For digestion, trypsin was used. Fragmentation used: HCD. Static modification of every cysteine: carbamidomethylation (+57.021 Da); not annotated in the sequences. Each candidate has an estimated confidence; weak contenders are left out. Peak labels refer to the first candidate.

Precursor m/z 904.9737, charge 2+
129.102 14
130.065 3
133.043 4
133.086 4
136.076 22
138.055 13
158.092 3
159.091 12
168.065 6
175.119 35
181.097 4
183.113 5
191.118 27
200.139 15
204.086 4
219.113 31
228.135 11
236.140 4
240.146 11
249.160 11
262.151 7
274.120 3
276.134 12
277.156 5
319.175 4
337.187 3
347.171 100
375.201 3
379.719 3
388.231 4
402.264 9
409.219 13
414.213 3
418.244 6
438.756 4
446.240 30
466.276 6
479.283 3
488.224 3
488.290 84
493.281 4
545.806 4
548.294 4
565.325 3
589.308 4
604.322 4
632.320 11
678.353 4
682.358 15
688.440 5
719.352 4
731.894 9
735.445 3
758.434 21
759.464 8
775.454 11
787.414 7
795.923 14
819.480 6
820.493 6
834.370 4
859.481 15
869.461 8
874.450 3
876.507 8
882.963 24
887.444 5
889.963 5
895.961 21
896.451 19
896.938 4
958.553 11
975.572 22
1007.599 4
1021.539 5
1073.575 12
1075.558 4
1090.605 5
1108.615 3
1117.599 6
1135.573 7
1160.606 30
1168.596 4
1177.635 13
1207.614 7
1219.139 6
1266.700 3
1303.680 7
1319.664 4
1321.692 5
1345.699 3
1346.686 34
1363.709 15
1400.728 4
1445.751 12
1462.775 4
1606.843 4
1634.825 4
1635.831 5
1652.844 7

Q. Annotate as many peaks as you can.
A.
175.119 → y1 +R
262.151 → y2 +S
409.219 → y3 +F
565.325 → y4 +R
775.454 → y6 +PL
876.507 → y7 +T
438.756 → y7++
975.572 → y8 +V
488.290 → y8++
1090.605 → y9 +D
545.806 → y9++
1177.635 → y10 +S
1363.709 → y11 +W
682.358 → y11++
1462.775 → y12 +V
731.894 → y12++
795.923 → y13++ +Q
869.461 → y14++ +F
219.113 → b2 +AF
347.171 → b3 +Q
446.240 → b4 +V
632.320 → b5 +W
719.352 → b6 +S
834.370 → b7 +D
1400.728 → b12
1634.825 → b14 +FS
158.092 → y1-NH3
548.294 → y4-NH3
758.434 → y6-NH3
859.481 → y7-NH3
958.553 → y8-NH3
479.283 → y8-H2O++
1073.575 → y9-NH3
1160.606 → y10-NH3
1345.699 → y11-H2O
1346.686 → y11-NH3
1445.751 → y12-NH3
787.414 → y13-NH3++
191.118 → a2
319.175 → a3
418.244 → a4
604.322 → a5
1606.843 → a14
895.961 → p-H2O++
200.139 → int QV-CO
228.135 → int QV
274.120 → int WS
276.134 → int FQ
375.201 → int FQV
414.213 → int QVW
159.091 → imm. W
1635.831 → b14 isotope

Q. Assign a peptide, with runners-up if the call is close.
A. AFQVWSDVTPLRFSR
How sure: confident

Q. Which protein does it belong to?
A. 72 kDa type IV collagenase (MMP2, P08253), residues 147 to 161.

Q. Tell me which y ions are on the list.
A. y1, y2, y3, y4, y6, y7, y8, y9, y10, y11, y12, y13 and y14.